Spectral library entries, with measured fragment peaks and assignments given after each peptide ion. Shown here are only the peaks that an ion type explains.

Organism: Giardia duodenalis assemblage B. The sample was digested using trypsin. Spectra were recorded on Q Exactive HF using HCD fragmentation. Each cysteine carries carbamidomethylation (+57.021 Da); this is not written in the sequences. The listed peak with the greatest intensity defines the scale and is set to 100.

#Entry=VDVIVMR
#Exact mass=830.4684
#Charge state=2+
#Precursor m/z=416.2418
# mass	int	Annotation
86.097	100.0	imm. L/I
72.082	99.2	imm. V
175.119	31.5	y1
617.378	24.2	y5
405.227	23.5	y3
518.311	23.1	y4
187.107	21.0	a2
215.102	19.8	b2
185.165	18.4	VI-CO internal
732.402	13.6	y6
213.160	8.8	VI internal
289.130	8.7	y2-NH3
104.053	4.7	imm. M
314.174	4.2	b3
112.087	3.6	imm. R-NH3
306.161	3.5	y2
158.092	3.5	y1-NH3
$$$$
Chance of being right: 99%